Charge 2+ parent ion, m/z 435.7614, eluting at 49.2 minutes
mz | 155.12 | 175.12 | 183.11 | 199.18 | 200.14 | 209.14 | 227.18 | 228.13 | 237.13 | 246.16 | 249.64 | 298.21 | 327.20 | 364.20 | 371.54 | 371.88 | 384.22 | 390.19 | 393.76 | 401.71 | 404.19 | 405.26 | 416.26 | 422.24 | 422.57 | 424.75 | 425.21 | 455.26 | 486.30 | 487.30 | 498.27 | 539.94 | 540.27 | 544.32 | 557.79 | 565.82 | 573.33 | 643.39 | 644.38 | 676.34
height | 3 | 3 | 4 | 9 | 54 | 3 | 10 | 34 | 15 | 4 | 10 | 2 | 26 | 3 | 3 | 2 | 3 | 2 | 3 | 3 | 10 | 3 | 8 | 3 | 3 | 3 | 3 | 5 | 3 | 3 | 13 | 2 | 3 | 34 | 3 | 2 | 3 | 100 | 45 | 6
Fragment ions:
m/z 175.12: y1
m/z 246.16: y2
m/z 416.26: y4
m/z 487.30: y5
m/z 544.32: y6
m/z 643.39: y7
m/z 228.13: b2
m/z 327.20: b3
m/z 384.22: b4
m/z 455.26: b5
m/z 200.14: a2
Best match: NIVGAGLAR
Probability: 99%
Modified residues: none | Formula: C37H67N13O11 | Mass error: -0.1 ppm | Intensity explained: 61% | Backbone bonds with an ion: 6 of 8 | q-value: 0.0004 | Residues the ladder does not order: N1-I2, G6-L7

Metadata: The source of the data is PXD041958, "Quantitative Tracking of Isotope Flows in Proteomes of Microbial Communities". The sample: organism: acid mine drainage microbial community; material: biofilm; time: time point 0; setting: laboratory bioreactor, 40 °C, aerobic. Protein digestion was performed with trypsin. Fragmentation: CID; instrument: LTQ Orbitrap Velos.